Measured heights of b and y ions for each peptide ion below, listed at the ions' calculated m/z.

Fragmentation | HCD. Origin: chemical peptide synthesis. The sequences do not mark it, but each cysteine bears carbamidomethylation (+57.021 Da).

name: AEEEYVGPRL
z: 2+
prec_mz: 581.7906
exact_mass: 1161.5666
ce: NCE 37
moz: [201.0870, 271.1765, 288.2030, 330.1296, 385.2558, 442.2773, 459.1722, 541.3456, 704.4090, 833.4516, 962.4942, 1091.5367]
i: [59, 6, 1, 13, 15, 100, 5, 59, 62, 38, 50, 3]
assignment: ["b2", "y5^2+", "y2", "b3", "y3", "y4", "b4", "y5", "y6", "y7", "y8", "y9"]

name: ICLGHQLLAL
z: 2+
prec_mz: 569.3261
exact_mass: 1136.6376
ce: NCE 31
moz: [132.1019, 203.1390, 274.1220, 355.1761, 411.7182, 468.2602, 581.2864, 709.3450, 751.4461, 822.4291, 864.5302, 935.5131, 1006.5502, 1024.5608]
i: [32, 54, 25, 52, 34, 5, 9, 52, 5, 100, 9, 39, 17, 10]
assignment: ["y1", "y2", "b2", "b6^2+", "b7^2+", "b8^2+", "b5", "b6", "y7", "b7", "y8", "b8", "b9", "y9"]

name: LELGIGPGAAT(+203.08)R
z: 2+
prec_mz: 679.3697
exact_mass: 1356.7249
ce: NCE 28
moz: [175.1190, 243.1339, 356.2180, 413.2395, 479.2460, 526.3235, 550.2831, 558.3064, 583.3450, 621.3203, 678.3417, 775.3945, 832.4159, 945.5000, 1002.5214, 1115.6055]
i: [1, 44, 9, 30, 1, 8, 4, 4, 4, 2, 2, 52, 100, 11, 28, 13]
assignment: ["y1", "b2", "b3", "b4", "y2", "b5", "y3", "y10^2+", "b6", "y4", "y5", "y6", "y7", "y8", "y9", "y10"]

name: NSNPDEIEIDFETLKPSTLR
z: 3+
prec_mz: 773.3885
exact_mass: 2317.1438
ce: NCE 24
moz: [202.0822, 316.1252, 573.3355, 596.3402, 653.8537, 657.2474, 701.4304, 710.3958, 774.9171, 831.4590, 895.9803, 915.5622, 953.4938, 1002.0202, 1059.0416, 1191.6732, 1306.7002]
i: [34, 12, 8, 2, 3, 1, 2, 5, 14, 12, 7, 2, 8, 100, 15, 1, 2]
assignment: ["b2", "b3", "y5", "y10^2+", "y11^2+", "b6", "y6", "y12^2+", "y13^2+", "y14^2+", "y15^2+", "y8", "y16^2+", "y17^2+", "y18^2+", "y10", "y11"]